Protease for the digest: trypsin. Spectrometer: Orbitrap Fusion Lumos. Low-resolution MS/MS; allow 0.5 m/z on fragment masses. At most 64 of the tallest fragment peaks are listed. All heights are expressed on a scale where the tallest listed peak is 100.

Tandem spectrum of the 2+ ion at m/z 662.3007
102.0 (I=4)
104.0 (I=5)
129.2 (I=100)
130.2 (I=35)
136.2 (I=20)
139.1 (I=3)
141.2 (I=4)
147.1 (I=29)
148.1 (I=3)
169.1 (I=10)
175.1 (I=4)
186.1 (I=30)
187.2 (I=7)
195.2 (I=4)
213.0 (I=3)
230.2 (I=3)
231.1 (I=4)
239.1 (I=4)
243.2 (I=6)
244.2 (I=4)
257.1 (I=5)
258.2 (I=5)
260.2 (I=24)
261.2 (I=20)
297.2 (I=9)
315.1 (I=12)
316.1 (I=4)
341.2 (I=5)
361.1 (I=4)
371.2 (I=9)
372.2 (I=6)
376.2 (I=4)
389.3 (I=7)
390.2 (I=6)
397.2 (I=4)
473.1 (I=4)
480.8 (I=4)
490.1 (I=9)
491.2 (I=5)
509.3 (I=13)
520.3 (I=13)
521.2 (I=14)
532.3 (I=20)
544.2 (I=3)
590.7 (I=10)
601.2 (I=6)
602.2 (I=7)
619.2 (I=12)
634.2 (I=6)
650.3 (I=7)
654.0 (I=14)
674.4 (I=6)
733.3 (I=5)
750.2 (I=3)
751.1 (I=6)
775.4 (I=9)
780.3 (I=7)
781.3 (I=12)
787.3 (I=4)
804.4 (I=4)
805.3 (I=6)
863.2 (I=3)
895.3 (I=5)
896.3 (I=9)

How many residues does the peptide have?
A total of 11 residues.

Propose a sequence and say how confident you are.
GKENDMEMEIK, near certain, 99%

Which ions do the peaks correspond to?
- y(1)-H2O, 129.2
- b(2), 186.1
- y(1), 147.1
- y(2), 260.2
- y(4), 520.3
- b(3), 315.1
- b(2)-NH3, 169.1
- y(3)-H2O, 371.2
- b(3)-H2O, 297.2
- y(6), 780.3
- y(3), 389.3
- y(2)-NH3, 243.2
- M immonium, 104.0
- b(7)-NH3, 787.3
- b(7), 804.4
- b(5), 544.2

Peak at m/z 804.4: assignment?
Ion b(7) is the peak at m/z 804.4: the first 7 residues (GKENDME), charge 1+.